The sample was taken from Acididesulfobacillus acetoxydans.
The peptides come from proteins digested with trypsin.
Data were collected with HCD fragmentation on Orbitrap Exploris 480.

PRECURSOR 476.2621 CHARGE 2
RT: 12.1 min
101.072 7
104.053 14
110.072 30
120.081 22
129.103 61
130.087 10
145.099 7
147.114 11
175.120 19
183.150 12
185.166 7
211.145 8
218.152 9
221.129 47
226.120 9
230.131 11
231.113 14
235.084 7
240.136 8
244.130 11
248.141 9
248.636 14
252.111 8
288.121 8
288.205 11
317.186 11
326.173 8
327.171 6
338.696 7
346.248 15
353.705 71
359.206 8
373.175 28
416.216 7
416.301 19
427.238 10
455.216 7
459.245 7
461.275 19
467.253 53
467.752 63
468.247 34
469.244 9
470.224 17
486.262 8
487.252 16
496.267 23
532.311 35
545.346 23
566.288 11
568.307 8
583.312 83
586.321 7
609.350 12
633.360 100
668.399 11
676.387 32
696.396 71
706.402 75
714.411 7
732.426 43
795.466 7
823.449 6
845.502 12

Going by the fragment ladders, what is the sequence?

The precursor at m/z 476.2621 with charge 2+ has a neutral mass of 950.510 Da.

y series, read from the C-terminus, beginning at water plus a proton (19.018):
y1 175.120: +156.102 = R
y2 288.205: +113.085 = L/I
y3 416.301: +128.096 = K
y4 545.346: +129.045 = E
y5 676.387: +131.041 = M
y6 823.449: +147.062 = F
From the last y ion to the intact peptide (MH+): 128.07 = Q

It matches QFMEKIR, which is 950.501 Da by calculation. The steps do not tell L from I, so the letters chosen there are not shown by the ladders.

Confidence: 0.99
Peak identities: p-NH3²⁺ = 467.752 | p-H2O²⁺ = 467.253 | y5 = 676.387 | y4 = 545.346 | immonium F = 120.081 | y3 = 416.301 | y1 = 175.120 | immonium M = 104.053 | y2 = 288.205 | a2 = 248.141 | a1 = 101.072 | y5²⁺ = 338.696 | y6 = 823.449
Another precursor seems to contribute: KEDPLLVTADKAK [z=3] - y1 = 147.114 | y2 = 218.152 | y3 = 346.248 | b3 = 373.175 | y4 = 461.275 | b4 = 470.224 | y5 = 532.311 | b5 = 583.312 | y6 = 633.360 | b6 = 696.396 | y7 = 732.426 | b7 = 795.466